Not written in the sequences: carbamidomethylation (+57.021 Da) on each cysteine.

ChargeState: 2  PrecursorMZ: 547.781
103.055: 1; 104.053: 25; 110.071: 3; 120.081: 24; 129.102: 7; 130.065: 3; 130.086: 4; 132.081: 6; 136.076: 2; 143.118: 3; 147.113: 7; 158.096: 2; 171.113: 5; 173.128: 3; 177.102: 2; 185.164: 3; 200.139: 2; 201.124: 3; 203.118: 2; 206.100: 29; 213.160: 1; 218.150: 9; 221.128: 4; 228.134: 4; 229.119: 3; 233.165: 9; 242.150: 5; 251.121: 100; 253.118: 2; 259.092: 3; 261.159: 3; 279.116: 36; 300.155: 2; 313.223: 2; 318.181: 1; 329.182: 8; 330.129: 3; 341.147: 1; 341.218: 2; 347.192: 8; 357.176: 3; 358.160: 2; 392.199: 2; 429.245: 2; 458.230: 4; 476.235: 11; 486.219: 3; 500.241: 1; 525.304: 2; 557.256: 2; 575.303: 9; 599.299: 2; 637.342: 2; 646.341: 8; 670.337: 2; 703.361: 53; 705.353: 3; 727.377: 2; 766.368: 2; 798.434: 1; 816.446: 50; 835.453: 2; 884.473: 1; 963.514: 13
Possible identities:
#1 MFLGAVEEAK, probability 99%
PTMs: none
Formula: C49H79N11O15S
Calculated monoisotopic mass: 1093.5478 Da
Intensity explained: 82%
From protein: Alpha-aminoadipic semialdehyde dehydrogenase (ALDH7A1, P49419)
Peak annotations:
| m/z | ion |
|---|---|
| 104.053 | immonium M |
| 120.081 | immonium F |
| 129.102 | y1-18 |
| 130.086 | y1-17 |
| 143.118 | internal-LG-28 |
| 147.113 | y1 |
| 171.113 | internal-LG |
| 200.139 | y2-18 |
| 201.124 | y2-17 |
| 218.150 | y2 |
| 228.134 | internal-GAV |
| 229.119 | internal-VE |
| 233.165 | internal-FL-28 |
| 242.150 | internal-LGA |
| 251.121 | a2 |
| 259.092 | internal-EE |
| 261.159 | internal-FL |
| 279.116 | b2 |
| 300.155 | internal-AVE |
| 318.181 | internal-FLG |
| 329.182 | y3-18 |
| 330.129 | internal-EEA |
| 341.218 | internal-LGAV |
| 347.192 | y3 |
| 357.176 | internal-GAVE |
| 358.160 | internal-VEE |
| 392.199 | b3 |
| 476.235 | y4 |
| 575.303 | y5 |
| 646.341 | y6 |
| 703.361 | y7 |
| 798.434 | y8-18 |
| 816.446 | y8 |
| 963.514 | y9 |

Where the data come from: Sample origin: Homo sapiens. Sample details: method: Q Exactive, LC-MS/MS. For these spectra the fragmentation method was HCD.